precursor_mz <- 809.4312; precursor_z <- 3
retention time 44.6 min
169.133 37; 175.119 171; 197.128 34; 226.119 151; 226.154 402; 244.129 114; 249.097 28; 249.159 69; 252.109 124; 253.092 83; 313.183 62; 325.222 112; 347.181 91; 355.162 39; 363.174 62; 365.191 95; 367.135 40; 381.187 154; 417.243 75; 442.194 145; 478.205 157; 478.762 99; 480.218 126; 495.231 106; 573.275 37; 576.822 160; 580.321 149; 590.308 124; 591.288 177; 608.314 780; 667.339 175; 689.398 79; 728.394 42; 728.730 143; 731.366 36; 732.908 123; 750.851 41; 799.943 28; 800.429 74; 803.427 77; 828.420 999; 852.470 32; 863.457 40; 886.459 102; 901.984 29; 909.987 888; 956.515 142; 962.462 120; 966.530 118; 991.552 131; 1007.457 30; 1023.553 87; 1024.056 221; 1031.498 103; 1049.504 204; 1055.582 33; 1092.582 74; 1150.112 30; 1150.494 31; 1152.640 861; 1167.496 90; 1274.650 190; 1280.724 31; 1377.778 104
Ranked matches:
#1 KDHNIPQESPKPVKPQGELER (secure, 99%)
Modified residues: none
Mass error: +0.2 ppm
Share of listed intensity explained: 86%
Protein: Myosin-10 (Myh10, Q5SV64)
Taxon: Mus musculus
Observed mass: 2425.272 Da
Labelled peaks:
- y7, 828.42
- y16(2+), 909.99
- y10, 1152.64
- b5, 608.31
- int. PK, 226.15
- b9, 1049.50
- b11, 1274.65
- b5-NH3, 591.29
- int. PQESPK, 667.34
- y1, 175.12
- y10(2+), 576.82
- b4-NH3, 478.21
- b3, 381.19
- b2-H2O, 226.12
- a5, 580.32
- int. PQES, 442.19
- y8, 956.52
- int. DHNI, 480.22
- b5-H2O, 590.31
- int. HN, 252.11
- y13(2+), 732.91
- b8, 962.46
- y17(2+), 966.53
- b2, 244.13
- int. KPV, 325.22
- b4, 495.23
- y12, 1377.78
- b9-H2O, 1031.50
- y8(2+), 478.76
- int. HNI, 365.19
- y18(2+), 1023.55
- int. DH, 253.09
- y12(2+), 689.40
- precursor-H2O(3+), 803.43
- y3, 417.24
- b3-H2O, 363.17
- y19(3+), 728.39
- int. DHN, 367.14
- int. PQE, 355.16
- int. PV-CO, 169.13
- y6, 731.37
- int. PV, 197.13
- y9, 1055.58
- y11, 1280.72
- b14(2+), 799.94

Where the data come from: Taxon: Mus musculus. Conditions of this sample: material: whole brain lysate immunoprecipitate; treatment: control IgG IP; extract: gel plug in-gel tryptic digest. The digest was prepared with trypsin. What were the spectra measured on? Q Exactive Plus.